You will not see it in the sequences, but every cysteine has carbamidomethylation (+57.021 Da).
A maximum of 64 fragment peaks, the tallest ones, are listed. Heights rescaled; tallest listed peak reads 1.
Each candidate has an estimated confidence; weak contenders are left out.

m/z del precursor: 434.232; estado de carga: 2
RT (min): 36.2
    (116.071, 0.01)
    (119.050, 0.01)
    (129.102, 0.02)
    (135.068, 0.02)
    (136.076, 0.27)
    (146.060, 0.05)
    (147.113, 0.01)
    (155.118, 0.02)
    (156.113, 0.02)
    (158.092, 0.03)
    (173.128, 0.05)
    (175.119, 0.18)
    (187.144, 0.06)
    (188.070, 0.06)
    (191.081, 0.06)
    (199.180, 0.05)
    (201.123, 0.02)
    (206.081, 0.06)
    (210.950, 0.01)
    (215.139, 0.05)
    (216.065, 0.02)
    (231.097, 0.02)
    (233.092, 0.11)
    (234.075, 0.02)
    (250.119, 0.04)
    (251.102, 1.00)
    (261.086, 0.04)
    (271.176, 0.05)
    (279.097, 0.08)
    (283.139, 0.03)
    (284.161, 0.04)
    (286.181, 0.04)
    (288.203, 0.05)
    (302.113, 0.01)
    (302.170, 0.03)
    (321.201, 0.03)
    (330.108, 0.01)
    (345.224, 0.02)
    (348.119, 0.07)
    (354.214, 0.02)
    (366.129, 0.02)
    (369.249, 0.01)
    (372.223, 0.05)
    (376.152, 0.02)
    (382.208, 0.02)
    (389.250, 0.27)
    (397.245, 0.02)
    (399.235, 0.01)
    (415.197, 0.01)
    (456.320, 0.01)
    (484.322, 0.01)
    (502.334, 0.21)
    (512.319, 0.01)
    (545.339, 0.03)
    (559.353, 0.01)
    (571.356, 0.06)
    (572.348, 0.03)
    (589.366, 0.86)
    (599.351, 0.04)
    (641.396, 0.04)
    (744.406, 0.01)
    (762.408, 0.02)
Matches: {"N(deam)YSITIR": "99%"}
Modified residues: deamidation on N1
Explained intensity: 78%
Protein: Signal-transducing adaptor protein 1 (STAP1, Q9ULZ2)
Protein positions: 210-216
Protein's organism: Homo sapiens
Residues the ladder does not order: N1-Y2
Marked peaks: y1 (175.119); y2 (288.203); y3 (389.250); y4 (502.334); y5 (589.366); b2 (279.097); b3 (366.129); y1-NH3 (158.092); y2-NH3 (271.176); y3-NH3 (372.223); y4-H2O (484.322); y5-H2O (571.356); y5-H2O²⁺ (286.181); b2-H2O (261.086); b3-H2O (348.119); a2 (251.102); internal SI-CO (173.128); internal IT-CO (187.144); internal SI (201.123); internal IT (215.139); internal SIT-H2O (284.161); internal SIT (302.170); imm(Y) (136.076)

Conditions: Sample: Homo sapiens. Protease used: trypsin. Ions fragmented via HCD.